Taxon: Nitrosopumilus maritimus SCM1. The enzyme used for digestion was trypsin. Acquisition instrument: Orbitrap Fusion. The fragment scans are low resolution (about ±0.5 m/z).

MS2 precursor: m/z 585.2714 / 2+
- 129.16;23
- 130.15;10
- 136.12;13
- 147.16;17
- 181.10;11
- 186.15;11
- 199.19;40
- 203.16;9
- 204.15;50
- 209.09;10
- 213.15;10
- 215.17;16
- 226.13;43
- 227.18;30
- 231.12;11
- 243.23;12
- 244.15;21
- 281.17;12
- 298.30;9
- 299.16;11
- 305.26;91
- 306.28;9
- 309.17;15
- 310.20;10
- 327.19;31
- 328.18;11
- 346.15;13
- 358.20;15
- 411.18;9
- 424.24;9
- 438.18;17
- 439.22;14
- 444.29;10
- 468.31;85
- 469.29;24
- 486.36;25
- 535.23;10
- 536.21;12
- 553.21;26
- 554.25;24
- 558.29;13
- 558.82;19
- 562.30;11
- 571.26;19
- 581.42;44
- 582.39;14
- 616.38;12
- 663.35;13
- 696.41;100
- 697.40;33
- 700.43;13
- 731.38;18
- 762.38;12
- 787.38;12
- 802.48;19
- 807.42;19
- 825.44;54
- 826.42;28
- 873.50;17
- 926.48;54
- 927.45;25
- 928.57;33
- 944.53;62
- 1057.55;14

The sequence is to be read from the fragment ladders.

Precursor neutral mass is 1168.528 Da (m/z 585.2714, charge state 2+).

For the y series, read from the C-terminus and start from water plus a proton (19.018):
y1 147.16: +128.14 = K/Q
y2 204.15: +56.99 = G
y3 305.26: +101.11 = T
y4 468.31: +163.05 = Y
y5 581.42: +113.11 = L/I
y6 696.41: +114.99 = D
y7 825.44: +129.03 = E
y8 926.48: +101.04 = T
Gap between the last y ion and the whole peptide (MH+): 243.06 = a mass that would fit D + K/Q, or E + N, or G + W, or R + S

So far the sequence reads <gap 243.06>TEDLYTG(K/Q), with masses in place of the unread parts. I and L are not distinguished.

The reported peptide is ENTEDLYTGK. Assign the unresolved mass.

- EN: calculated 243.086, observed 243.06
Peptide mass: 1168.525 Da (calculated).

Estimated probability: 99%
Matched peaks: {"129.16": "y1-18", "136.12": "Imm-Y", "147.16": "y1", "186.15": "y2-18", "204.15": "y2", "226.13": "b2-18", "244.15": "b2", "305.26": "y3", "327.19": "b3-18", "468.31": "y4", "469.29": "y4 isotope", "571.26": "b5-18", "581.42": "y5", "582.39": "y5 isotope", "696.41": "y6", "697.40": "y6 isotope", "807.42": "y7-18", "825.44": "y7", "826.42": "y7 isotope", "926.48": "y8", "927.45": "y8 isotope"}